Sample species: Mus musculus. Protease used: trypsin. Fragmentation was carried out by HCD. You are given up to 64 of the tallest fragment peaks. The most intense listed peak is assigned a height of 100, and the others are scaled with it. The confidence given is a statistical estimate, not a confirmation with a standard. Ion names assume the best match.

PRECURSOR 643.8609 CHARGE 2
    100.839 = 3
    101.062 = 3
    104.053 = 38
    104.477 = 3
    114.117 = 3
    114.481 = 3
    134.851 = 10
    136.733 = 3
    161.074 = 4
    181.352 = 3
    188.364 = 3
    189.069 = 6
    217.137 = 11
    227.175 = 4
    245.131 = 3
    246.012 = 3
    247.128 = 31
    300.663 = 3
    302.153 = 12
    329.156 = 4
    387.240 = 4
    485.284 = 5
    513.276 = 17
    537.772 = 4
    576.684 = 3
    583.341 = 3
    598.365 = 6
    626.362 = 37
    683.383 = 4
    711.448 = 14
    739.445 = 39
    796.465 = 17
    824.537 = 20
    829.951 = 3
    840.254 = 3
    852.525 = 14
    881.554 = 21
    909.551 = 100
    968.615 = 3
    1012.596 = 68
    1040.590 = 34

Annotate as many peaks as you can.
{"y2": 247.128, "b3": 329.156, "b5": 513.276, "b6": 626.362, "b7": 739.445, "b8": 852.525, "b9": 909.551, "b10": 1040.590, "a5": 485.284, "a6": 598.365, "a7": 711.448, "a8": 824.537, "a9": 881.554, "a10": 1012.596, "internal-GM-CO": 161.074, "internal-GM": 189.069, "internal-ML-CO": 217.137, "internal-IL": 227.175, "internal-ML": 245.131, "internal-LGM": 302.153, "immonium M": 104.053}

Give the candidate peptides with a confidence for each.
GRDLAILLGMLD [99%]

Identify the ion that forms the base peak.
m/z 909.551 is due to b9, that is, the first 9 residues (GRDLAILLG), charge 1+.

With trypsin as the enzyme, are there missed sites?
Cleavage was missed after R2, for a total of 1.

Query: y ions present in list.
y2.